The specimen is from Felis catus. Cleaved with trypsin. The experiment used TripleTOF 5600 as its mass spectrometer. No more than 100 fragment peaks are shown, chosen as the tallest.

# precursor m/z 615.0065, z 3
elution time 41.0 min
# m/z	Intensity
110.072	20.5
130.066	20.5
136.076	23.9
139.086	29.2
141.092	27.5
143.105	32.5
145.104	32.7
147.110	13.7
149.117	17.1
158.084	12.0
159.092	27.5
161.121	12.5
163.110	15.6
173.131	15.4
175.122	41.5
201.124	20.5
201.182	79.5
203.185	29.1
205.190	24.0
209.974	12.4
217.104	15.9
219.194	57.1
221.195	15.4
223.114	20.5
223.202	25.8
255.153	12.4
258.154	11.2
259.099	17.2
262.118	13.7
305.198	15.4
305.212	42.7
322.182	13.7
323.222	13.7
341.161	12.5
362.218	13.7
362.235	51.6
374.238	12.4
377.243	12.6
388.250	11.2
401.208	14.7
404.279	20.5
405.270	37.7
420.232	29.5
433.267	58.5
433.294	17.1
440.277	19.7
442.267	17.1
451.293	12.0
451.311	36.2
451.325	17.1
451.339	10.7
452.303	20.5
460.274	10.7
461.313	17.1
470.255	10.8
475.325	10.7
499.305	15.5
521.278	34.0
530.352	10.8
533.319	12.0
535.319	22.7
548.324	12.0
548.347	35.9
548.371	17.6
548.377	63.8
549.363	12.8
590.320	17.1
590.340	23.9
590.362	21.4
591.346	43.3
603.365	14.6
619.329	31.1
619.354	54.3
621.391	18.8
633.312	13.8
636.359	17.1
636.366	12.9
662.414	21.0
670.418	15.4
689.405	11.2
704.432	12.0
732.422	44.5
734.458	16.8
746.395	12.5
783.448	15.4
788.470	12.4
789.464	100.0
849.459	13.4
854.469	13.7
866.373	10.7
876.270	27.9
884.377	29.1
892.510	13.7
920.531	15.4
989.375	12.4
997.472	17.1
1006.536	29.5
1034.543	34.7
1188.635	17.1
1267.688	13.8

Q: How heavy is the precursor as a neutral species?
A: 1841.998 Da = 3 × (m/z − 1.00728).

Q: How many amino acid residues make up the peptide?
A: Length: 11 residues.

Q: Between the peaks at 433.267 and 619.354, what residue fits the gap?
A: The spacing of 186.087 matches tryptophan (W), whose residue mass is 186.079.

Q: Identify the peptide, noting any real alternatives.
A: (itraq8)-GAWLGMNFNPK(itraq8) (very strong, 99%)

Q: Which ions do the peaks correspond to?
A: 159.092 (imm. W), 305.212 (cleaved tag), 362.235 (b(1)), 405.270 (a(2)), 433.267 (b(2)), 451.325 (y(1)), 548.371 (y(2)), 619.354 (b(3)), 662.414 (y(3)), 789.464 (b(5)), 1034.543 (b(7))

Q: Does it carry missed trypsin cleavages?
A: There are none.

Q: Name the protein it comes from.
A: Mannose receptor C type 2 (MRC2, A0ABI7YSA7), residues 1330 to 1340.